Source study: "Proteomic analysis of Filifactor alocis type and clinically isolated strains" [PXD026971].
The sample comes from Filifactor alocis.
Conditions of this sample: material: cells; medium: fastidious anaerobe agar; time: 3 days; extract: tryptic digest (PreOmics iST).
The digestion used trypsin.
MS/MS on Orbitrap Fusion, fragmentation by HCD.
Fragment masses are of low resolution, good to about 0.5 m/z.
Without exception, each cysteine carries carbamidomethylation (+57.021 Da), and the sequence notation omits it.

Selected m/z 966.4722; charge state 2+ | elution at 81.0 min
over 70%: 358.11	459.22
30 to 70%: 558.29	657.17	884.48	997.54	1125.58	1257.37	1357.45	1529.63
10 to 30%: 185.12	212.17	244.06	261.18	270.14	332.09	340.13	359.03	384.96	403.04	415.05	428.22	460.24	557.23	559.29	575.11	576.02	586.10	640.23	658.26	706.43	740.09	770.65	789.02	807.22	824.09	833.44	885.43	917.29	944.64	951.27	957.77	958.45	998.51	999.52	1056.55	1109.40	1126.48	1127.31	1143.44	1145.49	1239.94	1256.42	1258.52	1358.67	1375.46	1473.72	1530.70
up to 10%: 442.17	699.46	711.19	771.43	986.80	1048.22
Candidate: TN(deam)DAGDTMQLNLVVTPNK, probability 0.98
Modified residues: deamidation on N2
Calculated monoisotopic mass: 1930.9306 Da
Precursor error: -0.4 ppm
Matched intensity: 58%
Bonds covered: 11 of 17
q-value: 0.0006
Residues whose order the peaks leave open: T1-D3, G5-D6, T7-M8, N11-L12, N17-K18
Peak assignments: 244.06: y2-NH3; 261.18: y2; 332.09: b3; 340.13: y3-H2O; 358.11: y3; 359.03: y3 13C; 403.04: b4; 442.17: y4-NH3 or b5-H2O; 459.22: y4; 558.29: y5; 559.29: y5 13C; 575.11: b6; 640.23: y6-NH3; 657.17: y6; 807.22: b8; 884.48: y8; 885.43: y8 13C; 917.29: b9-H2O; 997.54: y9; 998.51: y9 13C; 1048.22: b10; 1125.58: y10; 1126.48: y10 13C; 1357.45: b13-NH3 or y12; 1473.72: b14; 1529.63: y14; 1530.70: y14 13C